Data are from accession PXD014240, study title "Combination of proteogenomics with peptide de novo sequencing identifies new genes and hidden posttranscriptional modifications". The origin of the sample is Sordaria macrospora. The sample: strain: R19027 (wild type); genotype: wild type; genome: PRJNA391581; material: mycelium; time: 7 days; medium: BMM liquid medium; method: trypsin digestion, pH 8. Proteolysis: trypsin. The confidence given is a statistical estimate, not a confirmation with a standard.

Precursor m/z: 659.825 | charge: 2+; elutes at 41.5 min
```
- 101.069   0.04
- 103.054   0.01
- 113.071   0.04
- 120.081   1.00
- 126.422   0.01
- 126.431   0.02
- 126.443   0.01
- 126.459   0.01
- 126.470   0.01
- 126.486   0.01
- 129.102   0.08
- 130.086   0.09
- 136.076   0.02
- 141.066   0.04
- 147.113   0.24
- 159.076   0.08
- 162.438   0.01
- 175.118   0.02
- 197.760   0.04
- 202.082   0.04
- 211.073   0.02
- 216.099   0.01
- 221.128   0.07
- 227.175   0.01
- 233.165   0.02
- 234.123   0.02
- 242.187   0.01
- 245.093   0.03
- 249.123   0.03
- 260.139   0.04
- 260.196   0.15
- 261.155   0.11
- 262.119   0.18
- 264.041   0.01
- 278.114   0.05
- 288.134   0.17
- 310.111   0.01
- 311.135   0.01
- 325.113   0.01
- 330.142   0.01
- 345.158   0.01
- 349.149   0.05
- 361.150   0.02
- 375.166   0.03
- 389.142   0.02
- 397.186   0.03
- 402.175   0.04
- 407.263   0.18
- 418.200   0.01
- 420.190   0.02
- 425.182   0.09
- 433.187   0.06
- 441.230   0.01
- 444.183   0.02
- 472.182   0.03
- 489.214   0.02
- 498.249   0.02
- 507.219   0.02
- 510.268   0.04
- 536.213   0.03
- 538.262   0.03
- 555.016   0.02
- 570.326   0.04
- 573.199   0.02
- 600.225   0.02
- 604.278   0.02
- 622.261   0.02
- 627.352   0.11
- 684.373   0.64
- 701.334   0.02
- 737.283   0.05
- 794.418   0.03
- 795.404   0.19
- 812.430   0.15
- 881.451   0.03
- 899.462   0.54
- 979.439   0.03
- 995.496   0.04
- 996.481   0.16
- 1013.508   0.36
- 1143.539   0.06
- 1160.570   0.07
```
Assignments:
y1+ +K	147.113
y2+ +I	260.196
y3+ +F	407.263
y4+ +Y	570.326
y5+ +G	627.352
y6+ +G	684.373
y7+ +Q	812.430
y8+ +S	899.462
y9+ +N	1013.508
y10+ +F	1160.570
b2+ +GT	159.076
b4+ +FN	420.190
b5+ +S	507.219
y1-H2O+	129.102
y1-NH3+	130.086
y2-H2O+	242.187
y7-NH3+	795.404
y8-H2O+	881.451
y8-H2O++	441.230
y9-H2O+	995.496
y9-NH3+	996.481
y9-H2O++	498.249
y10-NH3+	1143.539
b2-H2O+	141.066
b3-H2O+	288.134
b4-H2O+	402.175
b5-H2O+	489.214
internal-NS	202.082
internal-SQ	216.099
internal-TF-CO	221.128
internal-FN-CO	234.123
internal-TF	249.123
internal-FN	262.119
internal-GGY	278.114
internal-NSQ	330.142
internal-FNS	349.149
internal-GGYF	425.182
imm(F)	120.081
imm(Y)	136.076
Peptide call: GTFNSQGGYFIK, 99%
Mods: none
Chemical formula: C61H87N15O18
Cleavages seen: 10 of 11
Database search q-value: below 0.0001
Organism: Sordaria macrospora
Observed mass: 1317.635 Da